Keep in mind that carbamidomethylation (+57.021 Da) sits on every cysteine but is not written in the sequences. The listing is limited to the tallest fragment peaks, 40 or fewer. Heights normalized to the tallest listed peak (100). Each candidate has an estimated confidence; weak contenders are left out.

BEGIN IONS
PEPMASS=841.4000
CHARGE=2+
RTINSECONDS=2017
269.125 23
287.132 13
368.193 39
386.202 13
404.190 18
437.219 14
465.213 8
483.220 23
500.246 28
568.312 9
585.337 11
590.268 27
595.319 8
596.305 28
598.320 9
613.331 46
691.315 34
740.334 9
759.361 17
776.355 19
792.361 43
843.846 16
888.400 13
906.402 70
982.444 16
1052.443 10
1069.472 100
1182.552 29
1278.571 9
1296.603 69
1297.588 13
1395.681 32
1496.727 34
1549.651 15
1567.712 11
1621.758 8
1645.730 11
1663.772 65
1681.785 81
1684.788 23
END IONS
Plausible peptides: {"NATVNLYNTTWNDR": "very high, 99%"}
Modifications: none
Elemental formula: C72H108N22O25
Monoisotopic mass: 1680.7856 Da
Intensity explained: 78%
Measured neutral mass: 1680.785 Da
Cleavage: one end was not made by the enzyme
Order not shown by the fragments: N1-A2, N12-R14
Assignments: b3-H2O (269.125) | b3 (287.132) | b4-H2O (368.193) | b4 (386.202) | y3 (404.190) | b5-NH3 (483.220) | b5 (500.246) | a6 (585.337) | y4 (590.268) | b6-H2O (595.319) | b6-NH3 (596.305) | b6 (613.331) | y5 (691.315) | y12-NH3 2+ (740.334) | b7-NH3 (759.361) | y6 (792.361) | y7-H2O (888.400) | y7 (906.402) | y8-NH3 (1052.443) | y8 (1069.472) | y9 (1182.552) | y10-H2O (1278.571) | y10 (1296.603) | y11 (1395.681) | y12 (1496.727) | precursor (1681.785)

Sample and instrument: Organism: Flavobacterium johnsoniae. enzyme=trypsin. The peptides were measured on timsTOF Pro.